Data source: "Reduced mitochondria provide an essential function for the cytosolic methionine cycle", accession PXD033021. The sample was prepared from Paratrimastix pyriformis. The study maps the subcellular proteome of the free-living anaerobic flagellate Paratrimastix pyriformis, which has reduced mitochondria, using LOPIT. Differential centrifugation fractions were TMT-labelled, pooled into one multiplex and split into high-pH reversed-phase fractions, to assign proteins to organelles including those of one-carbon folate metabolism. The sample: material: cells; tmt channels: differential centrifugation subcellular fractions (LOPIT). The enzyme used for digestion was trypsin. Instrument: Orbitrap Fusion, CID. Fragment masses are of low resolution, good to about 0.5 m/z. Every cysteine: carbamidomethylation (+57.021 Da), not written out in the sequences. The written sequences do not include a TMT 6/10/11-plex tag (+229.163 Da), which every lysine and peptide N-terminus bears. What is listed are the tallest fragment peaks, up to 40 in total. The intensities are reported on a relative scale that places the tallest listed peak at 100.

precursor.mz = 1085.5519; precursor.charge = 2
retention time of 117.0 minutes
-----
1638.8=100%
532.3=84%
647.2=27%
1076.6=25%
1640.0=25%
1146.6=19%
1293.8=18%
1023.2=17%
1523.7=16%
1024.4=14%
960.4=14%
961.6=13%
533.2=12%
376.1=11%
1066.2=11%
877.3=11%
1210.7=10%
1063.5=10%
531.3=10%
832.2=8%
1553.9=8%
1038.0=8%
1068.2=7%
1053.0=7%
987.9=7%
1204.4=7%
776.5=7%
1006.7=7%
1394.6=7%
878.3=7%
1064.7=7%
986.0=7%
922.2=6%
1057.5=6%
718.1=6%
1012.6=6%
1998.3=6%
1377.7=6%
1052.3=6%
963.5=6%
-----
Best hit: WNSTNQWFTEN(+0.98)GVK
Confidence: 98%
Modifications: deamidation on N11 | Calculated monoisotopic mass: 2169.0897 Da | Share of listed intensity explained: 67% | From protein: Alpha-1,4 glucan phosphorylase (PAPYR_3115, A0ABQ8UUU0) | Protein positions: 121-134 | Taxon: Paratrimastix pyriformis | Measured neutral mass: 2169.089 Da | Residues the ladder does not order: W1-S3, T4-N5, G12-V13
Fragment annotation:
-----
1638.8=100% b11
532.3=84% y3
647.2=27% y4
1076.6=25% precursor-H2O++
1640.0=25% unknown
1146.6=19% b7
1293.8=18% b8
1023.2=17% unknown
1523.7=16% b10
1024.4=14% unknown
960.4=14% b6
961.6=13% unknown
533.2=12% y3 iso1
376.1=11% y1
1066.2=11% unknown
877.3=11% y6
1210.7=10% y8
1063.5=10% unknown
531.3=10% unknown
832.2=8% b5
1553.9=8% y11
1038.0=8% unknown
1068.2=7% unknown
1053.0=7% unknown
987.9=7% unknown
1204.4=7% unknown
776.5=7% y5
1006.7=7% y7-H2O
1394.6=7% b9
878.3=7% y6 iso1
1064.7=7% unknown
986.0=7% unknown
922.2=6% unknown
1057.5=6% unknown
718.1=6% unknown
1012.6=6% unknown
1998.3=6% unknown
1377.7=6% b9-NH3
1052.3=6% unknown
963.5=6% unknown
-----